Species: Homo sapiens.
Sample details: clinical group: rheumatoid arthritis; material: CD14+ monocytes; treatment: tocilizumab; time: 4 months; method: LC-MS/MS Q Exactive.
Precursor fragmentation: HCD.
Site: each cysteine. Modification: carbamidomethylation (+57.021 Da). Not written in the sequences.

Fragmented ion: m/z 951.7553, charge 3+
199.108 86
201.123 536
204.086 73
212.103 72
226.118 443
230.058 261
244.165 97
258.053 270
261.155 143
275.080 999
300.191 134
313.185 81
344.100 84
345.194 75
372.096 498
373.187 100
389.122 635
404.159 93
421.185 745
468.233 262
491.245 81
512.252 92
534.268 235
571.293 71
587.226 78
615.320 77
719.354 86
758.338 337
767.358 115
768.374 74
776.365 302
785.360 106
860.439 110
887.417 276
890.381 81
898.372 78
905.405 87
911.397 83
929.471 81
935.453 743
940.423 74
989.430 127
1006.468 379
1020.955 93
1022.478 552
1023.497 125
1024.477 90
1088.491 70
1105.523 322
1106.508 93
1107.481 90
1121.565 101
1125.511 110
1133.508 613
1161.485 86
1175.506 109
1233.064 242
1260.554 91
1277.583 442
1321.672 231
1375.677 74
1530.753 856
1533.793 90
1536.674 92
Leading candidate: CNNPTPQFGGKDCVGDVTENQICNK isolated at M+1
Certainty: 90%
Modifications: only the fixed ones | Calculated mass: 2851.2324 Da | Bonds covered: 13 of 24 | Observed mass: 2852.244 Da (M+1 peak) | Stretches of unproven order: C1-N2, P4-T5, P6-Q7, F8-D12, C13-V14, G15-D16, N20-Q21, N24-K25
Peak labels: 199.11 PT internal, 201.12 VT internal, 212.10 NP internal, 226.12 PQ internal, 258.05 b2-NH3, 261.16 y2, 275.08 b2, 372.10 b3-NH3, 373.19 PQF internal, 389.12 b3, 404.16 y3-NH3, 421.19 y3, 534.27 y4, 587.23 b5, 615.32 PQFGGK internal, 776.37 y6, 905.41 y7, 989.43 y8-NH3, 1006.47 y8, 1020.96 y18(2+), 1088.49 y9-NH3, 1105.52 y9, 1133.51 y20(2+), 1260.55 y11-NH3, 1277.58 y11, 1536.67 y13